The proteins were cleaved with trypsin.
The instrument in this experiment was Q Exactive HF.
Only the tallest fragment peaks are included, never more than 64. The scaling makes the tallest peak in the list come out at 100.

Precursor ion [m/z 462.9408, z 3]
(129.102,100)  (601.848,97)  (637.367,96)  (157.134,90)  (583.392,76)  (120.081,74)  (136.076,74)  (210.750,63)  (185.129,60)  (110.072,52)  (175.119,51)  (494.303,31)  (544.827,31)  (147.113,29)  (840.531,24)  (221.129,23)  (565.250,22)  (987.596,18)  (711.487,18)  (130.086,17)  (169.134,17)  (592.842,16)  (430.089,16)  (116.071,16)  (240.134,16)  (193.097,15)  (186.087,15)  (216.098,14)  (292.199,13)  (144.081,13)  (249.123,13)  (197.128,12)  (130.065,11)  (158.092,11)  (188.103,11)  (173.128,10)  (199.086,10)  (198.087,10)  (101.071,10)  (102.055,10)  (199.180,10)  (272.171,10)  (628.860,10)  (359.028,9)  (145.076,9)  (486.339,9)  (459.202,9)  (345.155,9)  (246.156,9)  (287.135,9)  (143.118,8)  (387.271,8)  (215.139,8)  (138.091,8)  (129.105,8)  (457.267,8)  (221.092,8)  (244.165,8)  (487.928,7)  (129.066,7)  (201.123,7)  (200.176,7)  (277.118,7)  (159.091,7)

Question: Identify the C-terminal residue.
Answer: Arginine, written R.

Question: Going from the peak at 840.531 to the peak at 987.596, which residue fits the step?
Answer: Delta = 147.065; match: phenylalanine (F) (residue mass 147.068).

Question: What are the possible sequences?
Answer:
  LANTFEKPVLVR 99%

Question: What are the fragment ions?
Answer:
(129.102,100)[unassigned]  (601.848,97)[y(10) 2+]  (637.367,96)[y(11) 2+]  (157.134,90)[a(2)]  (583.392,76)[y(5)]  (120.081,74)[imm F]  (136.076,74)[unassigned]  (210.750,63)[unassigned]  (185.129,60)[b(2)]  (110.072,52)[unassigned]  (175.119,51)[y(1)]  (494.303,31)[y(8) 2+]  (544.827,31)[y(9) 2+]  (147.113,29)[unassigned]  (840.531,24)[y(7)]  (221.129,23)[internal TF-CO]  (565.250,22)[unassigned]  (987.596,18)[y(8)]  (711.487,18)[y(6)]  (130.086,17)[unassigned]  (169.134,17)[internal PV-CO]  (592.842,16)[y(10)-H2O 2+]  (430.089,16)[unassigned]  (116.071,16)[unassigned]  (240.134,16)[unassigned]  (193.097,15)[unassigned]  (186.087,15)[internal AN]  (216.098,14)[internal NT]  (292.199,13)[y(5) 2+]  (144.081,13)[unassigned]  (249.123,13)[internal TF]  (197.128,12)[internal PV]  (130.065,11)[unassigned]  (158.092,11)[y(1)-NH3]  (188.103,11)[internal NT-CO]  (173.128,10)[unassigned]  (199.086,10)[unassigned]  (198.087,10)[internal NT-H2O]  (101.071,10)[unassigned]  (102.055,10)[imm E]  (199.180,10)[unassigned]  (272.171,10)[unassigned]  (628.860,10)[y(11)-NH3 2+]  (359.028,9)[unassigned]  (145.076,9)[unassigned]  (486.339,9)[y(4)]  (459.202,9)[unassigned]  (345.155,9)[unassigned]  (246.156,9)[unassigned]  (287.135,9)[internal ANT]  (143.118,8)[unassigned]  (387.271,8)[y(3)]  (215.139,8)[unassigned]  (138.091,8)[unassigned]  (129.105,8)[unassigned]  (457.267,8)[precursor-NH3 3+]  (221.092,8)[unassigned]  (244.165,8)[unassigned]  (487.928,7)[unassigned]  (129.066,7)[unassigned]  (201.123,7)[unassigned]  (200.176,7)[unassigned]  (277.118,7)[internal FE]  (159.091,7)[unassigned]

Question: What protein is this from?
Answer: Oligopeptide transport ATP-binding protein OppD (oppD, P24136), residues 344 to 355.

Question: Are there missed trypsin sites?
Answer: Missed cleavages: none.